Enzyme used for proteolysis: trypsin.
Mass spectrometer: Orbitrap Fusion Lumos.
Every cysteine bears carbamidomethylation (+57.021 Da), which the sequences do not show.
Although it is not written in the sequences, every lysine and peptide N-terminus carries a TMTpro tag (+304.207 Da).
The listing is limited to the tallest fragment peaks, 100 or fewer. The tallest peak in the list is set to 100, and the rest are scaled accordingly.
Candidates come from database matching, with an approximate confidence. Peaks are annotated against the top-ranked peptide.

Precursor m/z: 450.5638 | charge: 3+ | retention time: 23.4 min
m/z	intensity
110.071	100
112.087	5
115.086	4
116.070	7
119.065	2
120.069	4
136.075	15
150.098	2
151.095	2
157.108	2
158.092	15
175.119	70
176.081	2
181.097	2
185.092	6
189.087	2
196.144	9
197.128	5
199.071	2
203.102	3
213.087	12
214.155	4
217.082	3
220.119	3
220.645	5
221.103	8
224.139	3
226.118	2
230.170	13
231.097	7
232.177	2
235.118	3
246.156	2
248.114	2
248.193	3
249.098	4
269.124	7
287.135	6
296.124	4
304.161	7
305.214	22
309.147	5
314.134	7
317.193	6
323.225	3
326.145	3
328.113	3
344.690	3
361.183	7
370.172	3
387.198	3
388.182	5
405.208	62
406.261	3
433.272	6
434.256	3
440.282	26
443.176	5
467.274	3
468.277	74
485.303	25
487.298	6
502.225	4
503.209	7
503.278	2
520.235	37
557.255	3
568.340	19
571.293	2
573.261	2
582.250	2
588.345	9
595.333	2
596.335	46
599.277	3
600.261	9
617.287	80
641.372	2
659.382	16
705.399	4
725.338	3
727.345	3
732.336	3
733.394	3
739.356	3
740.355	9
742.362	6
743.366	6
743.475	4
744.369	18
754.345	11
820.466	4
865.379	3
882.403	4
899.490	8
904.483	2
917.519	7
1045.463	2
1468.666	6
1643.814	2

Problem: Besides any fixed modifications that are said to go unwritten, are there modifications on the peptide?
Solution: Nope.

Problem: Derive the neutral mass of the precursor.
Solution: First m/z − 1.00728, then × 3: 1348.670 Da.

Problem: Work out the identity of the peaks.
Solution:
y1 175.119
y2 304.161
y3 405.208
y4 520.235
y5 617.287
y5++ 309.147
y6 754.345
y7 882.403
b1 468.277
b2 596.335
b3 733.394
y1-H2O 157.108
y1-NH3 158.092
y2-NH3 287.135
y3-H2O 387.198
y3-NH3 388.182
y4-H2O 502.225
y4-NH3 503.209
y5-H2O 599.277
y5-NH3 600.261
y7-NH3 865.379
a1 440.282
a2 568.340
a3 705.399
int. PD-CO 185.092
int. DT-CO 189.087
int. DT-H2O 199.071
int. TE-CO 203.102
int. PD 213.087
int. DT 217.082
int. TE 231.097
int. HP 235.118
int. PDT-H2O 296.124
int. PDT 314.134
int. PDTE 443.176
immonium H 110.071
immonium R-NH3 112.087
immonium Y 136.075
whole tag 305.214

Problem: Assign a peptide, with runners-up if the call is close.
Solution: YQHPDTER
Confidence: 0.99
Could also be: none found

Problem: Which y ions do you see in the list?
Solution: y1, y2, y3, y4, y5, y6 and y7.

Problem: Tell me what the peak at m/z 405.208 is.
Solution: That peak, m/z 405.208, is y3: the last 3 residues (TER), charge 1+.

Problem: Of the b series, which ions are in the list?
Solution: b1, b2 and b3.

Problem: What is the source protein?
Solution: Unconventional myosin-IXb (Myo9b, Q9QY06), residues 1274 to 1281.